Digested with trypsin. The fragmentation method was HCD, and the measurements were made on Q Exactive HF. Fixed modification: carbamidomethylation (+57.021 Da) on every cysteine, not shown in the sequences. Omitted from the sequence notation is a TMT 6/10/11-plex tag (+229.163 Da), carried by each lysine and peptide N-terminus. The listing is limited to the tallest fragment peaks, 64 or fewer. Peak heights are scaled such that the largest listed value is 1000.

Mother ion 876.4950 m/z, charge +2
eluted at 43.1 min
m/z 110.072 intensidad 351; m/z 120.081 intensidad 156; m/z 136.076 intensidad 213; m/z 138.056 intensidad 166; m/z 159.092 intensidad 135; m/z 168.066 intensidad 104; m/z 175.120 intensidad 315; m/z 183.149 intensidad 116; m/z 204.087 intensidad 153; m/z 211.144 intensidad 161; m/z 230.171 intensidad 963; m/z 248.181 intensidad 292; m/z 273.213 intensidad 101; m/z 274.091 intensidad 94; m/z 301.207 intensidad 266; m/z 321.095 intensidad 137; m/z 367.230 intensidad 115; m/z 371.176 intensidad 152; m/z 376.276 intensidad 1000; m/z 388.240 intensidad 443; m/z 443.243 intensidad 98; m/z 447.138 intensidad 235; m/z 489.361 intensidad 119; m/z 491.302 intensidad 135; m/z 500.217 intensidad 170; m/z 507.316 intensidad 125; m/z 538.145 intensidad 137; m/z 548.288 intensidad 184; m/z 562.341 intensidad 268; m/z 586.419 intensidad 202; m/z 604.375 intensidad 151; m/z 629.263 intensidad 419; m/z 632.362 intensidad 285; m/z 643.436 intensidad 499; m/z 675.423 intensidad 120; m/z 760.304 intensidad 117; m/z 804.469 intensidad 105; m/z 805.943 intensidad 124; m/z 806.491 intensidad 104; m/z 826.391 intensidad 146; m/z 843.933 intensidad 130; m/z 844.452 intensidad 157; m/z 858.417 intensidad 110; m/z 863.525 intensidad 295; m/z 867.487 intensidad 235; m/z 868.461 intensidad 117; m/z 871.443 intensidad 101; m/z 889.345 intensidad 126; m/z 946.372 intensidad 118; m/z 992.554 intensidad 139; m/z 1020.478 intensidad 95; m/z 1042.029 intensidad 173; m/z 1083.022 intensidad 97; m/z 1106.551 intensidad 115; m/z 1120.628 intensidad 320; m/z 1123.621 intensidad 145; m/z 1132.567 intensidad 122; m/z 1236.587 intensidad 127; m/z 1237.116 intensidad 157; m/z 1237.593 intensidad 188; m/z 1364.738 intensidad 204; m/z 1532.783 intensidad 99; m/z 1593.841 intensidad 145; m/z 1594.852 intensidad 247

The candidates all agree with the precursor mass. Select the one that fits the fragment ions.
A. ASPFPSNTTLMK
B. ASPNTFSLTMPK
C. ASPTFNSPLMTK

(A)
Matched b and y ion counts: 7 for A, 5 for B and 4 for C.

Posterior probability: 99%
Assignments:
ion	m/z
imm F	120.08
tag ion	230.17
a1	273.21
b1	301.21
y1	376.28
b2	388.24
y2	507.32
b4	632.36
prec-18^2	867.49
y8	1120.63
y10	1364.74